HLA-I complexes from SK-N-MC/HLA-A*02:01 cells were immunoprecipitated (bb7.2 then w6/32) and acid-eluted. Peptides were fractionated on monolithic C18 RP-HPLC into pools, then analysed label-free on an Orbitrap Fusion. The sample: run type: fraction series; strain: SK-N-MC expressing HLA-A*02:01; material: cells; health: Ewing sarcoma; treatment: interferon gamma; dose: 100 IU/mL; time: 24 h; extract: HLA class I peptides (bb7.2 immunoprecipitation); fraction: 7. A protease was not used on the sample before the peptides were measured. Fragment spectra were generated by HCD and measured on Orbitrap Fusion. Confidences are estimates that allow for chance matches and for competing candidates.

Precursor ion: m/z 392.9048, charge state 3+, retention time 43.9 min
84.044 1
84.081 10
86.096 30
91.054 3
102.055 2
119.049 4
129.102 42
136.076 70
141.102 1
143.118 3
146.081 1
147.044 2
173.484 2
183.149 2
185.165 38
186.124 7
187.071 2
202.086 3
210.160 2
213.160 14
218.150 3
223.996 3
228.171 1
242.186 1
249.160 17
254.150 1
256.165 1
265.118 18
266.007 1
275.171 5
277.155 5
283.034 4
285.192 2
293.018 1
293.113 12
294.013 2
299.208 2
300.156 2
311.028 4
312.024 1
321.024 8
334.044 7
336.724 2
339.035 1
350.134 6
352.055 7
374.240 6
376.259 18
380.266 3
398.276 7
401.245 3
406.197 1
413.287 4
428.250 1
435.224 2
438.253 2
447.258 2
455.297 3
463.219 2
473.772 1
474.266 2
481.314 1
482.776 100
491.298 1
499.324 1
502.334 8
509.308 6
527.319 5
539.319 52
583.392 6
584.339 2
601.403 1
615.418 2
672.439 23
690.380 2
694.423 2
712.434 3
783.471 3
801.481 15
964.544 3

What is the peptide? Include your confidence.
VLYEGIKVGKA (prob. 0.99)

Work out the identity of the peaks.
84.044 -> immonium E-H2O | 84.081 -> immonium K-NH3 | 86.096 -> immonium L/I | 102.055 -> immonium E | 136.076 -> immonium Y | 185.165 -> a2 | 186.124 -> int(GK) | 187.071 -> int(EG) | 213.160 -> b2 | 218.150 -> y2 | 228.171 -> int(KV) | 242.186 -> int(IK) | 249.160 -> int(LY-CO) | 265.118 -> int(YE-CO) | 275.171 -> y3 | 277.155 -> int(LY) | 285.192 -> int(KVG) | 293.113 -> int(YE) | 299.208 -> int(GIK) | 300.156 -> int(EGI) | 336.724 -> y7++ | 350.134 -> int(YEG) | 374.240 -> y4 | 398.276 -> int(GIKV) | 401.245 -> y8++ | 406.197 -> int(LYE) | 413.287 -> int(KVGK) | 428.250 -> int(EGIK) | 463.219 -> int(LYEG) | 473.772 -> y9-H2O++ | 474.266 -> y9-NH3++ | 482.776 -> y9++ | 502.334 -> y5 | 539.319 -> y10++ | 615.418 -> y6 | 672.439 -> y7 | 783.471 -> y8-H2O | 801.481 -> y8 | 964.544 -> y9

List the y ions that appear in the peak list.
y2, y3, y4, y5, y6, y7, y8, y9 and y10.

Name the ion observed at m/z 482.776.
mz=482.776; ion=y9++; description=the last 9 residues (YEGIKVGKA), charge 2+